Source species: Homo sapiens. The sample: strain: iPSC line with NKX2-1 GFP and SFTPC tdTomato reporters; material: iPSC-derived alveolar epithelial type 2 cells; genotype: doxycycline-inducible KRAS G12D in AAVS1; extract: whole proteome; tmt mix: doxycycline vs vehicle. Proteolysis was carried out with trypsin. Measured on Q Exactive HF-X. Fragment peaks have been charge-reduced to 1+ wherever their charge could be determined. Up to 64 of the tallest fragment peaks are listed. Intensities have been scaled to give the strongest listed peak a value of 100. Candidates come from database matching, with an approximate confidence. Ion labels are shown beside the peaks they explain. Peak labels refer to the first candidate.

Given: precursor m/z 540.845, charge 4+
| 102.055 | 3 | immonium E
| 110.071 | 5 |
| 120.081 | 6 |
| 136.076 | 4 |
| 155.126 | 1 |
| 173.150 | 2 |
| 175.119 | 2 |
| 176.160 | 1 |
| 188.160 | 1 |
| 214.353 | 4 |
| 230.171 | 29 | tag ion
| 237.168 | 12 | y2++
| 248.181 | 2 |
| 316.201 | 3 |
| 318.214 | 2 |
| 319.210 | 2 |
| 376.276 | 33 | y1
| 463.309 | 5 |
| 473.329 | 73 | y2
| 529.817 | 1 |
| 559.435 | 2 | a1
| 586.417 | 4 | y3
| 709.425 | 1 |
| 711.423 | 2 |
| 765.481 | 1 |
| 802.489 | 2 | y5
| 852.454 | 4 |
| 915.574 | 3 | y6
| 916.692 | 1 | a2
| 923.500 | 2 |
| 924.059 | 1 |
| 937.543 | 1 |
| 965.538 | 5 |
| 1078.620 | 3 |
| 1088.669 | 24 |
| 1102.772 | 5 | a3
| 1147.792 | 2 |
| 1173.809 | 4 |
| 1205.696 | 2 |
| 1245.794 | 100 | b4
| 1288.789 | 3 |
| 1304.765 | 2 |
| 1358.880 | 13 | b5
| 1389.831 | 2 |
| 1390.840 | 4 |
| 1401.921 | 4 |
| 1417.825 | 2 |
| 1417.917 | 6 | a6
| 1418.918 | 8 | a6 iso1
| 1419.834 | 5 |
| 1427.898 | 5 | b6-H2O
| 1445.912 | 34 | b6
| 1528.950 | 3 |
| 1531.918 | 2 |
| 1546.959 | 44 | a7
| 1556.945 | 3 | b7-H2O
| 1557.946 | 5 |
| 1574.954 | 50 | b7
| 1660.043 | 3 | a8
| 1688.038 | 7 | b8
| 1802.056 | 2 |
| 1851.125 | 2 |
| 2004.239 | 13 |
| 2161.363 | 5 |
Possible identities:
- [TMT6plex]-K[TMT6plex]K[TMT6plex]WDLSELPK[TMT6plex], probability 0.99
Modifications: a TMT 6/10/11-plex tag on the N-terminus, a TMT 6/10/11-plex tag on K1, a TMT 6/10/11-plex tag on K2 and a TMT 6/10/11-plex tag on K10 | Formula: C90[13C]16H174N18[15N]4O24 | Monoisotopic mass: 2159.3490 Da | Explained intensity: 75% | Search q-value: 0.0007 | Protein match: Probable ATP-dependent RNA helicase DDX17 (DDX17, Q92841) | Residues: 120-129 | Stretches of unproven order: K1-D4